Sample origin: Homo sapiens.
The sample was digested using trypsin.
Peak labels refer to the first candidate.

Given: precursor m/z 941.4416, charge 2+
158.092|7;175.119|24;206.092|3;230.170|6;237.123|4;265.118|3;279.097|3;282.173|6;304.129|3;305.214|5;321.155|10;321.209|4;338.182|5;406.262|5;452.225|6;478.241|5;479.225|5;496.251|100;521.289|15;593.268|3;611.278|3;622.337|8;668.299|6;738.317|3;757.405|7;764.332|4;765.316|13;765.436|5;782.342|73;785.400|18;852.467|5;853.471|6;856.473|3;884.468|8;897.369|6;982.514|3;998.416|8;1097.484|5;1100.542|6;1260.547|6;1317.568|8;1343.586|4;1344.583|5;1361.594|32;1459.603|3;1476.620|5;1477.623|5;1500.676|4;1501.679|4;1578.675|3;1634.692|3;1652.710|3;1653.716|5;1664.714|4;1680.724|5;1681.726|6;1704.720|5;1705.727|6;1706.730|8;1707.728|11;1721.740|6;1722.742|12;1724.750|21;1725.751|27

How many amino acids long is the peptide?
The peptide is 14 residues long.

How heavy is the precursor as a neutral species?
1880.869 Da = 2 × (m/z − 1.00728).

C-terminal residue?
Arginine (R).

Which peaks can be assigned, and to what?
m/z 496.251: y4
m/z 782.342: y7
m/z 1361.594: y12
m/z 175.119: y1
m/z 785.400: b4
m/z 521.289: b2
m/z 765.316: y7-NH3
m/z 321.155: y2-NH3
m/z 884.468: b5
m/z 998.416: y9
m/z 622.337: b3
m/z 757.405: a4
m/z 158.092: y1-NH3
m/z 897.369: y8
m/z 1100.542: b7
m/z 1260.547: y11
m/z 668.299: y6
m/z 1097.484: y10
m/z 479.225: y4-NH3
m/z 478.241: y4-H2O
m/z 1344.583: y12-H2O 13C
m/z 1477.623: y13 13C
m/z 1476.620: y13
m/z 305.214: cleaved tag
m/z 338.182: y2
m/z 406.262: b1
m/z 764.332: y7-H2O
m/z 237.123: internal TY-CO
m/z 1343.586: y12-H2O
m/z 856.473: a5
m/z 611.278: y5
m/z 265.118: internal TY
m/z 593.268: y5-H2O
m/z 1459.603: y13-NH3

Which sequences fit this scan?
(tmtpro)-TDTYVTDNGDGTYR
Match confidence: 99%